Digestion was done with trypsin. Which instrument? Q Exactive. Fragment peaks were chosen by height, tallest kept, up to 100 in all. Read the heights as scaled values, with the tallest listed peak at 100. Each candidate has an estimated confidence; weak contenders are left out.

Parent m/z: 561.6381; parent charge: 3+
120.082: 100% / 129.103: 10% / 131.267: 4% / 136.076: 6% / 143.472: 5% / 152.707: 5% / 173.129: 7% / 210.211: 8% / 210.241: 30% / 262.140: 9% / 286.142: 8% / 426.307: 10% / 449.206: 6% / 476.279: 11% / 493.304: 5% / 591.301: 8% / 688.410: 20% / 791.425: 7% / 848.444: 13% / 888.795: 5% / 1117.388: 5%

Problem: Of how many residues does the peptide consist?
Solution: 15 amino acid residues.

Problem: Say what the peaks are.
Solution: y(2) at 262.140, y(4) at 476.279, y(5) at 591.301, y(7) at 791.425, y(8) at 848.444, b(4) at 426.307, b(6) at 688.410, y(1)-H2O at 129.103, immonium F at 120.082

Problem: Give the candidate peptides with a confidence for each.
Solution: KVVVFDFGSLDTLDK - 99%

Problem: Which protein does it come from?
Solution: Petrobactin-binding protein YclQ (yclQ, P94421), residues 56 to 70.

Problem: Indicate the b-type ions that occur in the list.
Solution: b4 and b6.

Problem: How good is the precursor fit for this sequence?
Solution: That is an error of -0.1 ppm, since the calculated m/z is 561.6382.